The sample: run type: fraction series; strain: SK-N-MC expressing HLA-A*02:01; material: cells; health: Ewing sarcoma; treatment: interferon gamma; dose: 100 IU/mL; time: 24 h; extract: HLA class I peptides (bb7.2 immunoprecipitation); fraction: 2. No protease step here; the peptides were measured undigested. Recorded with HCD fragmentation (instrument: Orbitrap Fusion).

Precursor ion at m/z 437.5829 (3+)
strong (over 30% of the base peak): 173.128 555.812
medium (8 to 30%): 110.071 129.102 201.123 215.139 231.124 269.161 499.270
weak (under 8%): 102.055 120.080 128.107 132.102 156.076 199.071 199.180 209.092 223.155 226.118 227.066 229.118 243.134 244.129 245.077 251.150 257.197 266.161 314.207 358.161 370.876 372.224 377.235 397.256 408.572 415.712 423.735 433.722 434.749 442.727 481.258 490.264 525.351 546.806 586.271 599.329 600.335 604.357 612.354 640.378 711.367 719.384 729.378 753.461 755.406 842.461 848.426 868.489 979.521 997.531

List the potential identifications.
SLIEDIDKKHL - confident

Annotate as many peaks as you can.
- y1, 132.10
- y2, 269.16
- y3, 397.26
- y4, 525.35
- y5, 640.38
- y6, 753.46
- y6++, 377.24
- y7, 868.49
- y7++, 434.75
- y8, 997.53
- y8++, 499.27
- y9++, 555.81
- y9+++, 370.88
- y10++, 612.35
- y10+++, 408.57
- b2, 201.12
- b3, 314.21
- y2-H2O, 251.15
- y8-H2O, 979.52
- y8-H2O++, 490.26
- y9-H2O++, 546.81
- a2, 173.13
- int(IE-CO), 215.14
- int(ED-H2O), 227.07
- int(DI), 229.12
- int(IE), 243.13
- int(DK), 244.13
- int(ED), 245.08
- int(KK), 257.20
- int(KH), 266.16
- int(IED), 358.16
- int(DKK), 372.22
- immonium E, 102.06
- immonium H, 110.07